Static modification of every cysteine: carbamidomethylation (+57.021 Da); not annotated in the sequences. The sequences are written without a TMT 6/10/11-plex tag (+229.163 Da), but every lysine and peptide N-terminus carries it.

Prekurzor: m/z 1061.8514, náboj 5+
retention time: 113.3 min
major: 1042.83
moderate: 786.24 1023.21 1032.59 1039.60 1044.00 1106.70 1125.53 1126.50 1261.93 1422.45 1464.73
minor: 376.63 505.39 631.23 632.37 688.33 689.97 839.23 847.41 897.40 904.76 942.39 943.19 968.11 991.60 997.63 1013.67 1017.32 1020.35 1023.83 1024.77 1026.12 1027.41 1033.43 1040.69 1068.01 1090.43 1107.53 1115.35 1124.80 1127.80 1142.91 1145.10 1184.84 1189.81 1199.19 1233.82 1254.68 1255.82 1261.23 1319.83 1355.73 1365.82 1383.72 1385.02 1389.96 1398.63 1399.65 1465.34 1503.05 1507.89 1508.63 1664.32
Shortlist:
1. EEEEEGEKEEEEEGQEEEEEEDEGVKS[Phospho]DQAEEGGS[Phospho]EK: 0.99
Modifications: phosphorylation on S27 and phosphorylation on S35 | Molecular formula: C197[13C]16H332N46[15N]4O102P2 | Calculated monoisotopic mass: 5304.2222 Da | Mass error: -0.3 ppm | Explained intensity: 15% | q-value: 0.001 | Source protein: Neurofilament medium polypeptide (Nefm, P08553) | Protein's organism: Mus musculus | Residues whose order the peaks leave open: E1-E13, G14-E16, E17-Q29, A30-E32, G33-S35, E36-K37
Peak labels: 505.39: y2; 786.24: y5; 1115.35: y8; 1464.73: y21²⁺; 1032.59: b13²⁺; 631.23: y4-H3PO4; 688.33: y5-H3PO4; 1027.41: y7-NH3; 1017.32: y8-H3PO4; 1261.93: y18-H2O²⁺

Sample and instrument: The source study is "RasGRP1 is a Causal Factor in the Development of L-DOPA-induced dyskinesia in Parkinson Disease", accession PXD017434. Source organism: Mus musculus. Proteins were subjected to digestion with trypsin. Tandem mass spectra were obtained on Orbitrap Fusion by means of CID fragmentation. Fragment masses are of low resolution, good to about 0.5 m/z.